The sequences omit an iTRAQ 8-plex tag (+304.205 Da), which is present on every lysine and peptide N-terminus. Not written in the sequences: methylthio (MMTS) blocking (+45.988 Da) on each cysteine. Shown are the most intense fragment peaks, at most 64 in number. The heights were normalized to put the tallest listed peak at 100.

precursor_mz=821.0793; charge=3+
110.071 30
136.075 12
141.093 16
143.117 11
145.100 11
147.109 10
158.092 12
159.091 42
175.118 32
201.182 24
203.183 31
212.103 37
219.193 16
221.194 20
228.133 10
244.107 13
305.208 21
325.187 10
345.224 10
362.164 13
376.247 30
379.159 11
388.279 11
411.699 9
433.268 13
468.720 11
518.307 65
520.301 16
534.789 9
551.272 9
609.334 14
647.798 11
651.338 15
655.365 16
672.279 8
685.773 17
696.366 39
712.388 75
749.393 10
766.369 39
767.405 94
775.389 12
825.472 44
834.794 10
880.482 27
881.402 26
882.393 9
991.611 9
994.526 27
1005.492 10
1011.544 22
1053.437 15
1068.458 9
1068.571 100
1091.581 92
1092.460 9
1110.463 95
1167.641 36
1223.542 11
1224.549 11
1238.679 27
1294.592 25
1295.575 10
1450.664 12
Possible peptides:
- AGSMDN(+0.98)GDGIAVGWLGHPVFR (prob. 0.99)
Formula: C102[13C]7H165N30[15N]O32S | Monoisotopic mass: 2460.2163 Da | Precursor mass error: -0.1 ppm | Explained intensity: 57% | Cleavages seen: 17 of 20 | Precursor neutral mass: 2460.216 Da | Order not fixed by the main ion series: G7-D8, P18-F20
Ions assigned: 110.071 imm(H); 158.092 y1-NH3; 159.091 imm(W); 175.118 y1; 228.133 internal AVG; 244.107 internal GW; 376.247 b1; 433.268 b2; 518.307 y4; 520.301 b3; 534.789 y9^2; 651.338 b4; 655.365 y5; 712.388 y6; 766.369 b5; 825.472 y7; 881.402 b6; 994.526 y8-NH3; 1011.544 y8; 1053.437 b8; 1068.571 y9; 1092.460 b9-H2O; 1110.463 b9; 1167.641 y10; 1223.542 b10; 1224.549 b10 13C; 1238.679 y11; 1294.592 b11; 1450.664 b13

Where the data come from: The biological source of the sample is Triticum aestivum. The peptides come from proteins digested with trypsin. The data come from Q Exactive HF.